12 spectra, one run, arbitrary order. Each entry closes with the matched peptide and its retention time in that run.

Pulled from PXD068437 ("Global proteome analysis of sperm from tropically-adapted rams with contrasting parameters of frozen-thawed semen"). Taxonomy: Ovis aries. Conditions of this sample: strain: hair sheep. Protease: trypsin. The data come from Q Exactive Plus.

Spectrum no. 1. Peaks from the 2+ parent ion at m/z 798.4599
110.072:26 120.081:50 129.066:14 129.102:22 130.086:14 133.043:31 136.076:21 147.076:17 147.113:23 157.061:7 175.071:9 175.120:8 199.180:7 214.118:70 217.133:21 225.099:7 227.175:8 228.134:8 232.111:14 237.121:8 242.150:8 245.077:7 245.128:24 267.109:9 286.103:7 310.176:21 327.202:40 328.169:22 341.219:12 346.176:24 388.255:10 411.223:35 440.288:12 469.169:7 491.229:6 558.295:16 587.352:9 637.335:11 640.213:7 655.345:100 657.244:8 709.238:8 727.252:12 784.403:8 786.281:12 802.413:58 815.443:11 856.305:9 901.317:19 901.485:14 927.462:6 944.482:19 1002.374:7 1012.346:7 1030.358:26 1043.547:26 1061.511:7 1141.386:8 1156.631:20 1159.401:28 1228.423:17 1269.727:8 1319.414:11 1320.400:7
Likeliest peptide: VNILLVENNAQLQK (confident, 99%)
Assigned peaks:
214.118: b2
327.202: b3
1043.547: y9
147.113: y1
129.102: y1-H2O
310.176: b3-NH3
1156.631: y10
944.482: y8
130.086: y1-NH3
440.288: b4
341.219: internal-NIL
815.443: y7
388.255: y3
587.352: y5
1269.727: y11
Eluted at 50.5 min

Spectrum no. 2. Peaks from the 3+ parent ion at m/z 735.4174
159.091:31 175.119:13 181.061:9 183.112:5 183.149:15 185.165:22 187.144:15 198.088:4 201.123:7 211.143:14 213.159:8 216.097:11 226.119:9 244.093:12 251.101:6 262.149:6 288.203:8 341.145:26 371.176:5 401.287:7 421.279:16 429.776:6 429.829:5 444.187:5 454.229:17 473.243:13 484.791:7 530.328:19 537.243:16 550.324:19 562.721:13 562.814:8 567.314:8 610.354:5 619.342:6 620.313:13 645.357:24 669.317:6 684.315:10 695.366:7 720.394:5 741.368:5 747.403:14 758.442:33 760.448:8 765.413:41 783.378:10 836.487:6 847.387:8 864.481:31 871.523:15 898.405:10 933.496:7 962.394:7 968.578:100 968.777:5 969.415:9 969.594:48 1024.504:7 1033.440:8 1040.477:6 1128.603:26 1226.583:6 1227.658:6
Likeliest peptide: VIPPLIESQVC[+57.0215]PLIDEILR (confident, 99%)
Assigned peaks:
968.578: y8
758.442: y6
1128.603: y9
645.357: y5
185.165: a2
530.328: y4
550.324: internal-PPLIE
421.279: internal-IPPL
871.523: y7
175.119: y1
213.159: b2
288.203: y2
401.287: y3
484.791: y8 2+
1227.658: y10
371.176: internal-C[+57.0215]PL
Eluted at 125.6 min

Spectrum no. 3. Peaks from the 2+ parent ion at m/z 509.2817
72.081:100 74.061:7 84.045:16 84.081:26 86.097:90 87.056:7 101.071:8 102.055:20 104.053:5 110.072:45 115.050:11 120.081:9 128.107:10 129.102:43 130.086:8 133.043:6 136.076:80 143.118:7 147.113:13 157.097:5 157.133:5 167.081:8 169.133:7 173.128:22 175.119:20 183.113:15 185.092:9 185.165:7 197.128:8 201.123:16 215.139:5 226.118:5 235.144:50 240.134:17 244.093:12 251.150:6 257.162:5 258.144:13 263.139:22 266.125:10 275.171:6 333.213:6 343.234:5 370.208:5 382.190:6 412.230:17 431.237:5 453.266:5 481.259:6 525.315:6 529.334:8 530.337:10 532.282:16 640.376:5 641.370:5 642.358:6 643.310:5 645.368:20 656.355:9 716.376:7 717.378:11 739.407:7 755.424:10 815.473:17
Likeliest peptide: VYVMLHQK (confident, 99%)
Assigned peaks:
72.081: imm(V)
86.097: imm(L/I)
136.076: imm(Y)
235.144: a2
110.072: imm(H)
129.102: y1-H2O
84.081: imm(K-NH3)
263.139: b2
412.230: y3
84.045: imm(Q-NH3)
147.113: y1
258.144: y2-NH3
266.125: internal-HQ
755.424: y6
656.355: y5
101.071: imm(Q)
130.086: y1-NH3
275.171: y2
525.315: y4
251.150: internal-LH
382.190: internal-MLH
481.259: internal-VMLH
257.162: y2-H2O
104.053: imm(M)
Eluted at 29.9 min

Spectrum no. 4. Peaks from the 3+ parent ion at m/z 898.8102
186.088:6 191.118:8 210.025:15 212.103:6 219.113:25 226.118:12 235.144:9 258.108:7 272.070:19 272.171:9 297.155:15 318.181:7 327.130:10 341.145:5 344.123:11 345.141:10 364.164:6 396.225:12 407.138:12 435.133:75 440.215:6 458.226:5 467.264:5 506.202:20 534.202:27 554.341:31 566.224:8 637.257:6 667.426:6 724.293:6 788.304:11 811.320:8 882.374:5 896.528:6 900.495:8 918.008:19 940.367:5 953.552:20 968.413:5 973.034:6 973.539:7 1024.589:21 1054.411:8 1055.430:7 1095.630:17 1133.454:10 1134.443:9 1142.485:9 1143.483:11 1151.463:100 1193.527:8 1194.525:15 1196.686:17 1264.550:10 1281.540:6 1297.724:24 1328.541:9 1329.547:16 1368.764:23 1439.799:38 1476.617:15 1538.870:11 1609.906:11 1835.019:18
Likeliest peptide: SSTSLGQAQPQAVAATTAAGTQLPGKPR (confident, 99%)
Assigned peaks:
1439.799: y15
554.341: y5
1297.724: y13
1368.764: y14
1024.589: y10
953.552: y9
918.008: y19 2+
1835.019: y19
1095.630: y11
1196.686: y12
297.155: internal-AQP
396.225: internal-PQAV
1538.870: y16
1609.906: y17
345.141: b4-H2O
272.171: y2
973.539: y20-H2O 2+ iso1
258.108: b3-H2O
667.426: y6
896.528: y8
973.034: y20-H2O 2+
467.264: internal-PQAVA
458.226: b5-H2O
Eluted at 39.5 min

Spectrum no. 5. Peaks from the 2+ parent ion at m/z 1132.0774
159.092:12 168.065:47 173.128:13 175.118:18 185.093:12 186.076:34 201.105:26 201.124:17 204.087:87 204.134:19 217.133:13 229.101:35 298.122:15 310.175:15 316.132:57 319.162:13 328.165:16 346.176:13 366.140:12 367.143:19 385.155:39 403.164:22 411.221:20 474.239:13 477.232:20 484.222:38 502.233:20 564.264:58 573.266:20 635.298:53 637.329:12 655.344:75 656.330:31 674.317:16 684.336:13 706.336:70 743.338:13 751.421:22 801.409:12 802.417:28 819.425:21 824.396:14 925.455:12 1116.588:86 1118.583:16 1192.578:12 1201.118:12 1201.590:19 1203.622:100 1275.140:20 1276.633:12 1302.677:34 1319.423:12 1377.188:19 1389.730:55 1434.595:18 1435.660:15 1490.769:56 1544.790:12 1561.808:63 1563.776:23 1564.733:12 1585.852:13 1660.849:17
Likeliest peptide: TVPMSSVATSVSPSLIAASGTDGK (confident, 99%)
Assigned peaks:
1203.622: y13
1116.588: y12
706.336: y8
1561.808: y17
564.264: y6
316.132: internal-PMS
1490.769: y16
1389.730: y15
635.298: y7
229.101: internal-PM
1302.677: y14
201.105: internal-PM-CO
403.164: internal-PMSS
819.425: y9
477.232: y5
502.233: internal-PMSSV
204.134: y2
201.124: b2
298.122: internal-PMS-H2O
319.162: y3
173.128: a2
684.336: b7-H2O
801.409: y9-H2O
185.093: internal-SP
1544.790: y17-NH3
Eluted at 60.0 min

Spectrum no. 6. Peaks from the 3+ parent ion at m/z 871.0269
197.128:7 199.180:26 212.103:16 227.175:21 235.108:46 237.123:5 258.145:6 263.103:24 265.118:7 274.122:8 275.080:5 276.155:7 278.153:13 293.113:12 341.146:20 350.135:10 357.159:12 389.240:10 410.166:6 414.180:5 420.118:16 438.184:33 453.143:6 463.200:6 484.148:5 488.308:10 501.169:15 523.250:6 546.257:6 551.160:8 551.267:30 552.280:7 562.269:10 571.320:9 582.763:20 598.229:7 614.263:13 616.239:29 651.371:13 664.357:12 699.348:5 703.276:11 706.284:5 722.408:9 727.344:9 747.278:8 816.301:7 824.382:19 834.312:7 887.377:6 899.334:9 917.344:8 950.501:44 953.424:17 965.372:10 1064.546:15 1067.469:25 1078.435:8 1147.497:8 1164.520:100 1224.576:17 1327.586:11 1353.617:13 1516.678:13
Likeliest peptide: DFSPVC[+57.0215]GSDMSTYPNEC[+57.0215]ILC[+57.0215]MK (confident, 99%)
Assigned peaks:
1164.520: y9
235.108: a2
438.184: y3
551.267: y4
616.239: internal-PVC[+57.0215]GSD
1067.469: y8
263.103: b2
341.146: internal-PNE
582.763: y9 2+
824.382: y6
953.424: y7
212.103: internal-PN
420.118: internal-C[+57.0215]GSD
614.263: internal-PNEC[+57.0215]I
278.153: y2
664.357: y5
357.159: internal-PVC[+57.0215]
1327.586: y10
965.372: b9
350.135: b3
727.344: internal-PNEC[+57.0215]IL
274.122: internal-C[+57.0215]I
1147.497: y9-NH3
265.118: internal-TY
197.128: internal-PV
546.257: b5
414.180: internal-PVC[+57.0215]G
706.284: b6
237.123: internal-TY-CO
Probable second peptide in the scan: LLYEC[+57.0215]NPMAYVIEK/2 at m/z 871.93, with b2 227.175, y2 276.155, y3 389.240, y4 488.308, y5 651.371, y6 722.408, y8 950.501, y9 1064.546, y10 1224.576, y11 1353.617, y12 1516.678
Eluted at 73.2 min

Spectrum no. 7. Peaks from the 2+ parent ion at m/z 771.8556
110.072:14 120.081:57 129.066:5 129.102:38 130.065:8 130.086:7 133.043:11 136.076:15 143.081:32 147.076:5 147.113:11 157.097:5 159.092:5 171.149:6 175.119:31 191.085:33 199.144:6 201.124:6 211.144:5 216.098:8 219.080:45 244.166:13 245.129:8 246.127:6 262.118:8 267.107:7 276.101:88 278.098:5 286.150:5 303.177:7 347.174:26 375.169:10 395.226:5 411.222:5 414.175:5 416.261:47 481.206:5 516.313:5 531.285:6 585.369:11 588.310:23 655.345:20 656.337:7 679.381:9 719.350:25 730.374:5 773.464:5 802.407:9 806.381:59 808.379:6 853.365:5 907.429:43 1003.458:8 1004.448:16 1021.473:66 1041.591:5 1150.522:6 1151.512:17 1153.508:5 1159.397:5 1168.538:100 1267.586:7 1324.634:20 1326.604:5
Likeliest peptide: SMGVFNTSMGDLQR (confident, 99%)
Assigned peaks:
1168.538: y10
276.101: b3
1021.473: y9
806.381: y7
120.081: imm(F)
416.261: y3
219.080: b2
907.429: y8
129.102: internal-GV-CO
191.085: a2
175.119: y1
347.174: a4
719.350: y6
588.310: y5
1324.634: y12
1151.512: y10-NH3
1004.448: y9-NH3
375.169: b4
1003.458: y9-H2O
216.098: internal-NT
262.118: internal-FN
303.177: y2
1150.522: y10-H2O
531.285: y4
286.150: y2-NH3
157.097: internal-GV
Eluted at 50.9 min

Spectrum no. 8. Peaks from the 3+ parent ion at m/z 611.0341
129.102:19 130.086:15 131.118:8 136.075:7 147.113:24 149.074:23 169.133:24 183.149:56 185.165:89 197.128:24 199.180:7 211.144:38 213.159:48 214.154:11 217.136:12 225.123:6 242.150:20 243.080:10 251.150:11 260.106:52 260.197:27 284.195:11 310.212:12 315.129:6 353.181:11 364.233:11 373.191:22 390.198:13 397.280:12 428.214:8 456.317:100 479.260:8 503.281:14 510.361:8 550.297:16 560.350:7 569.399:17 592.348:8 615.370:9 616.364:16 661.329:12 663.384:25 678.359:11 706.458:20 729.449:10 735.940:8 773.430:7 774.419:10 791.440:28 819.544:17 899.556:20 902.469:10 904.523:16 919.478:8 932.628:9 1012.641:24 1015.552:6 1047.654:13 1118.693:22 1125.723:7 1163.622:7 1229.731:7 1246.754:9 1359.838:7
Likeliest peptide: VLMQLQADILHIPVIK (confident, 99%)
Assigned peaks:
456.317: y4
185.165: a2
213.159: b2
260.197: y2
147.113: y1
373.191: internal-LMQ
1118.693: y10
706.458: y6
129.102: y1-H2O
569.399: y5
819.544: y7
130.086: y1-NH3
1047.654: y9
310.212: internal-IPV
364.233: internal-ILH
1246.754: y11
932.628: y8
615.370: y11-NH3 2+
735.940: y13-NH3 2+
428.214: internal-LQAD
479.260: internal-DILH
1359.838: y12
1229.731: y11-NH3
315.129: internal-QAD
Eluted at 86.3 min

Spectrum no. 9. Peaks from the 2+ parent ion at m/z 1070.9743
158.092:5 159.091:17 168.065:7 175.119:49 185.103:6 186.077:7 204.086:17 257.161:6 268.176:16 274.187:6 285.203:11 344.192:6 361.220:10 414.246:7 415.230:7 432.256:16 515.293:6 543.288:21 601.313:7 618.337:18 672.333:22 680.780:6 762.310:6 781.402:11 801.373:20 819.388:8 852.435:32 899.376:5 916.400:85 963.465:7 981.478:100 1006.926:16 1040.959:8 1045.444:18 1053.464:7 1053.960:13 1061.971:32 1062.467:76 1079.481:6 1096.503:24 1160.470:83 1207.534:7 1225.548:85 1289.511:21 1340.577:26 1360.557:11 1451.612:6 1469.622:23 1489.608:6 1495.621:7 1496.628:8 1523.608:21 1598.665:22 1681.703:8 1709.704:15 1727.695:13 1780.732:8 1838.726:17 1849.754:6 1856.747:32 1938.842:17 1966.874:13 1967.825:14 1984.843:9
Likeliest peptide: KREEEEDEDEAYWASVR (confident, 99%)
Assigned peaks:
981.478: y8
916.400: b7
1225.548: y10
1160.470: b9
1062.467: precursor-NH3 2+
175.119: y1
852.435: y7
1061.971: precursor-H2O 2+
1856.747: y15
1340.577: y11
1096.503: y9
1469.622: y12
672.333: b5
1598.665: y13
1289.511: b10
1523.608: b12
543.288: b4
801.373: b6
618.337: y5
1045.444: b8
159.091: imm(W)
1838.726: y15-H2O
268.176: b2-NH3
432.256: y4
1006.926: y16 2+
1709.704: b13
1727.695: y14
1360.557: b11
285.203: b2
781.402: y6
361.220: y3
1681.703: a13
1780.732: b14
1496.628: a12 iso1
415.230: y4-NH3
1207.534: y10-H2O
601.313: y5-NH3
1495.621: a12
414.246: b3
963.465: y8-H2O
1079.481: y9-NH3
680.780: b11 2+
762.310: b12 2+
274.187: y2
344.192: y3-NH3
257.161: y2-NH3
1451.612: y12-H2O
1849.754: b15-H2O
515.293: a4
158.092: y1-NH3
899.376: b7-NH3
Eluted at 35.0 min

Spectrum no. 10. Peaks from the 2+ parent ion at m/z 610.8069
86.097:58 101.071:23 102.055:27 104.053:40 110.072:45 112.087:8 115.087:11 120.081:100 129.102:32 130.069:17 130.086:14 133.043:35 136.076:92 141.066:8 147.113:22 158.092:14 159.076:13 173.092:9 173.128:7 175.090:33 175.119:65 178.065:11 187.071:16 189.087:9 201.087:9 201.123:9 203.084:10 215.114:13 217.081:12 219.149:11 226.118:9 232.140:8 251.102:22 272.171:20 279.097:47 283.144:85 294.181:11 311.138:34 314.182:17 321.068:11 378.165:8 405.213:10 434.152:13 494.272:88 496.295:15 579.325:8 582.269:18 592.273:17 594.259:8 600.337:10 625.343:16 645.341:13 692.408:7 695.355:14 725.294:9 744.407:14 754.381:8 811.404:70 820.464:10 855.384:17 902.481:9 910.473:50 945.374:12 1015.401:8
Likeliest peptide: YFVGEEALHR (confident, 99%)
Assigned peaks:
120.081: imm(F)
136.076: imm(Y)
283.144: a2
811.404: y7
175.119: y1
86.097: imm(L/I)
910.473: y8
110.072: imm(H)
311.138: b2
102.055: imm(E)
187.071: internal-GE
625.343: y5
496.295: y4
158.092: y1-NH3
159.076: internal-GE-CO
201.087: internal-EA
173.092: internal-EA-CO
754.381: y6
112.087: imm(R-NH3)
Eluted at 34.2 min

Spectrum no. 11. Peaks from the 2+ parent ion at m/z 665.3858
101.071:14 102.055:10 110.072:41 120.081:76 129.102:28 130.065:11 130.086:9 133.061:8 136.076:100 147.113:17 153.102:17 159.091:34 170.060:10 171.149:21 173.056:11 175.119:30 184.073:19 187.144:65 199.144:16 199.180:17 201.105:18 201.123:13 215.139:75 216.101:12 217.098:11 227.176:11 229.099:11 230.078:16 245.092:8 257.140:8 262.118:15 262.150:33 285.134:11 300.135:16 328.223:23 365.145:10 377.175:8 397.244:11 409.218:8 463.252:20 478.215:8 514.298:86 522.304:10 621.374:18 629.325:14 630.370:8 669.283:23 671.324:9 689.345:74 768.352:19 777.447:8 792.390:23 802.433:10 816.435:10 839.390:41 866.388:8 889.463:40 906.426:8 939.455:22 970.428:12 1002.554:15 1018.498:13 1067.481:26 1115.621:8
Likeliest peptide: TLLISLPESGATK (confident, 99%)
Assigned peaks:
215.139: b2
689.345: y7
187.144: a2
889.463: y9
129.102: y1-H2O
328.223: b3
463.252: y5
147.113: y1
1002.554: y10
802.433: y8
102.055: imm(E)
130.086: y1-NH3
1115.621: y11
Eluted at 52.6 min

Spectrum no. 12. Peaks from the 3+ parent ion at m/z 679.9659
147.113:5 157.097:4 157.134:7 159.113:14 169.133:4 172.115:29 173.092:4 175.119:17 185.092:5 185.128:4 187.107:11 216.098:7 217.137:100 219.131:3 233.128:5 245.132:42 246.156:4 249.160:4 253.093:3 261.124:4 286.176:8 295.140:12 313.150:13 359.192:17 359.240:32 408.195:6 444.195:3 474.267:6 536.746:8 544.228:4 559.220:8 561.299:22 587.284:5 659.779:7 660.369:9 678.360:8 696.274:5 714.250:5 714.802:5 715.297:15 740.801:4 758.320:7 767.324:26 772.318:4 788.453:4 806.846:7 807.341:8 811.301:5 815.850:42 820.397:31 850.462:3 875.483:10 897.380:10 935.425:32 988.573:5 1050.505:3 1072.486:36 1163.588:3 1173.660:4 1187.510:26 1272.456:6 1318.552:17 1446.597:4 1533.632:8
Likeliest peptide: MLYPSQMDHDC[+57.0215]VSDLAR (confident, 99%)
Assigned peaks:
217.137: a2
245.132: b2
815.850: y14 2+
1072.486: y9
359.240: y3
935.425: y8
820.397: y7
767.324: y13 2+
1187.510: y10
561.299: y5
175.119: y1
1318.552: y11
715.297: y12-NH3 2+
159.113: internal-VS-CO
313.150: internal-PSQ
295.140: internal-PSQ-H2O
187.107: internal-VS
897.380: y15 2+
660.369: y6
1533.632: y13
559.220: internal-PSQMD
807.341: y14-NH3 2+
536.746: y9 2+
216.098: internal-SQ
806.846: y14-H2O 2+
659.779: y11 2+
758.320: y13-H2O 2+
157.134: internal-LA-CO
408.195: b3
474.267: y4
185.092: internal-PS
233.128: internal-YP-CO
714.802: y12-H2O 2+
696.274: internal-PSQMDH
185.128: internal-LA
157.097: internal-PS-CO
246.156: y2
261.124: internal-YP
1446.597: y12
253.093: internal-DH
Eluted at 45.4 min